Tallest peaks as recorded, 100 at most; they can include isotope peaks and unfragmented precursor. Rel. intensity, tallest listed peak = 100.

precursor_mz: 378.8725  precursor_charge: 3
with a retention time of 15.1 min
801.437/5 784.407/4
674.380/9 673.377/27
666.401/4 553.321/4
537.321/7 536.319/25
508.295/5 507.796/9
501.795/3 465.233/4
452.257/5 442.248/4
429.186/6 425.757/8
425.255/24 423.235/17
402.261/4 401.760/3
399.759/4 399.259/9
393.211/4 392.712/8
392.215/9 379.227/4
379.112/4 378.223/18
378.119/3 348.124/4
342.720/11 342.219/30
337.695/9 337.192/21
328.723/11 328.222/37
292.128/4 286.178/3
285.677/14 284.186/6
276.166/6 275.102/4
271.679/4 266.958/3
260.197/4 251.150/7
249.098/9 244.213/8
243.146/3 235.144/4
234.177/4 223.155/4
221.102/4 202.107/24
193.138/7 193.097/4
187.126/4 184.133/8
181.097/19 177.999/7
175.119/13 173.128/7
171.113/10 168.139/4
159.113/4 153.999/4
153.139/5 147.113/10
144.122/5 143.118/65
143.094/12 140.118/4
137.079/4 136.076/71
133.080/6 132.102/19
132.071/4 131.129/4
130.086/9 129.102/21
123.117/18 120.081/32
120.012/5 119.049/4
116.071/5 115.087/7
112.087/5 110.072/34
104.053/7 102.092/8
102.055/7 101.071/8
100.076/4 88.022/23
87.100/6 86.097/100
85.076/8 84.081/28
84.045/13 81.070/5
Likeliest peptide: AVYQHLFTR
Confidence: confident, 99%
Chemical formula: C53H79N15O13
Calculated monoisotopic mass: 1133.5982 Da
Precursor error: -2.2 ppm
Organism: Homo sapiens
Neutral mass: 1133.596 Da
Order not fixed by the main ion series: A1-V2
Annotation: 84.045 is immonium Q-NH3, 86.097 is immonium L/I, 87.100 is immonium L/I M+1, 101.071 is immonium Q, 110.072 is immonium H, 112.087 is immonium R-NH3, 120.081 is immonium F, 136.076 is immonium Y, 137.079 is immonium Y M+1, 143.118 is a2, 144.122 is a2 M+1, 171.113 is b2, 175.119 is y1, 223.155 is HL-CO internal, 251.150 is HL internal, 276.166 is y2, 292.128 is YQ internal, 337.192 is y5^2, 337.695 is y5^2 M+1, 392.215 is y6-H2O^2, 392.712 is y6-NH3^2, 393.211 is y6-NH3^2 M+1, 423.235 is y3, 429.186 is YQH internal, 536.319 is y4, 537.321 is y4 M+1, 673.377 is y5, 674.380 is y5 M+1, 784.407 is y6-NH3, 801.437 is y6

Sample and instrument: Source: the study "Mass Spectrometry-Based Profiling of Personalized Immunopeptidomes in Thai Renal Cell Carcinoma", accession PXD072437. The sample derives from Homo sapiens. Conditions of this sample: material: kidney tumour tissue; clinical group: renal cell carcinoma; extract: HLA class I immunopeptides (W6/32 immunoprecipitation); fraction: 3. A protease was not used on the sample before the peptides were measured. The instrument was Q Exactive HF.